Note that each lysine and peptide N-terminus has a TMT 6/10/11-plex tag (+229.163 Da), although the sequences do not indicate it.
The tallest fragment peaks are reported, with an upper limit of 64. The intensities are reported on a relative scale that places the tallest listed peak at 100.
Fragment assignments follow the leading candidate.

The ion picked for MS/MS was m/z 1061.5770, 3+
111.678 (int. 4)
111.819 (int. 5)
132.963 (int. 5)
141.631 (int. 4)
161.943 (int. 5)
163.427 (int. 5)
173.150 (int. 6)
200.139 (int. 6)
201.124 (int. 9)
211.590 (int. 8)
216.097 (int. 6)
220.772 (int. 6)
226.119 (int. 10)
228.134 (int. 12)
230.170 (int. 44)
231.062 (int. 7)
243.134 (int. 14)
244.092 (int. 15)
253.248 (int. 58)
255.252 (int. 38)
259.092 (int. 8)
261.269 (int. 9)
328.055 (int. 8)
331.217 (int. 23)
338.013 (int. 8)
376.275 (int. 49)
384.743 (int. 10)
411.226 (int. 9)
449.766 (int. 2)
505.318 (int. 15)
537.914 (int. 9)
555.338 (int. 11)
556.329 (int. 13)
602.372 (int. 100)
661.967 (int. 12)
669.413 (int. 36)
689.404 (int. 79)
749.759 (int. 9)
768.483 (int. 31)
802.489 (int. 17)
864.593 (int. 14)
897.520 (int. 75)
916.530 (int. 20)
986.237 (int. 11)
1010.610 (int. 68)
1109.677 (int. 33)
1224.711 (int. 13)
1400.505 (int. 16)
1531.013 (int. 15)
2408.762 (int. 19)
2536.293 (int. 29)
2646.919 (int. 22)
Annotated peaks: 376.275 = y1+ +K, 505.318 = y2+ +E, 602.372 = y3+ +P, 689.404 = y4+ +S, 802.489 = y5+ +L, 916.530 = y6+ +N, 331.217 = b1+ +T, 556.329 = b3+ +PQ, 669.413 = b4+ +L, 768.483 = b5+ +V, 897.520 = b6+ +E, 1010.610 = b7+ +L, 1109.677 = b8+ +V, 1224.711 = b9+ +D, 449.766 = y6-H2O++, 200.139 = int LN-CO, 201.124 = int LS, 216.097 = int SQ, 226.119 = int PQ, 228.134 = int LN, 231.062 = int DD, 243.134 = int EL, 244.092 = int QD, 259.092 = int EE, 230.170 = intact tag
First choice: TPQLVELVDDSQDIEELLNLSPEK
Posterior probability: 0.99
Modified residues: only the fixed ones | Formula: C134[13C]8H234N30[15N]2O49 | Share of listed intensity explained: 67% | Cleavages seen: 14 of 23 | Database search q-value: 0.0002 | Protein: Fimbrin (KIW84_020277, A0A9D4Y960) | Species: Pisum sativum | Observed mass: 3181.709 Da | Stretches of unproven order: P2-Q3, D10-L18

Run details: The sample derives from Lathyrus oleraceus subsp. oleraceus. Conditions of this sample: material: seed protein isolate. The digesting enzyme was trypsin. The instrument used was Q Exactive.